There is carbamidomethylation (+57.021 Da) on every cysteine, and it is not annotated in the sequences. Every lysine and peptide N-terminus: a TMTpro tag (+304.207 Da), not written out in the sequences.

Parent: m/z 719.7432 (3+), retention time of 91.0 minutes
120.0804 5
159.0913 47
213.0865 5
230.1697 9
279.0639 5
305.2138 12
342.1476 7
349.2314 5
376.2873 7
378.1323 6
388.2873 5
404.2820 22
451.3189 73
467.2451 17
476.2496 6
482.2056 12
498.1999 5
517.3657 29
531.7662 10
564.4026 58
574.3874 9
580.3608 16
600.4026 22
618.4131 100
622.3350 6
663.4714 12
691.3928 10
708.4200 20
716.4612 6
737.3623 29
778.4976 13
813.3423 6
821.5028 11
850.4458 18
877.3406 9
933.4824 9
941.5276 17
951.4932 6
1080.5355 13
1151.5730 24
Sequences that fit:
1) VLTPPM(+15.99)GTVM(+31.99)DVLK - 55%
2) VLTP(+15.99)PMGTVM(+31.99)DVLK - 15%
3) VLTPP(+15.99)MGTVM(+31.99)DVLK - 15%
Protein's organism: Homo sapiens | Measured neutral mass: 2156.208 Da
Labelled peaks (first sequence):
120.0804 5 ?
159.0913 47 ?
213.0865 5 ?
230.1697 9 ?
279.0639 5 int M(+31.99)D
305.2138 12 cleaved tag
342.1476 7 int PPM(+15.99)
349.2314 5 ?
376.2873 7 a(1)
378.1323 6 int VM(+31.99)D
388.2873 5 ?
404.2820 22 b(1)
451.3189 73 y(1)
467.2451 17 ?
476.2496 6 ?
482.2056 12 ?
498.1999 5 ?
517.3657 29 b(2)
531.7662 10 ?
564.4026 58 y(2)
574.3874 9 ?
580.3608 16 ?
600.4026 22 b(3)-H2O
618.4131 100 b(3)
622.3350 6 ?
663.4714 12 y(3)
691.3928 10 ?
708.4200 20 ?
716.4612 6 ?
737.3623 29 ?
778.4976 13 y(4)
813.3423 6 ?
821.5028 11 ?
850.4458 18 ?
877.3406 9 ?
933.4824 9 ?
941.5276 17 y(5)
951.4932 6 ?
1080.5355 13 ?
1151.5730 24 ?

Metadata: Source organism: Homo sapiens. Digestion protease: trypsin. Instrument: Orbitrap Exploris 480; fragmentation: HCD.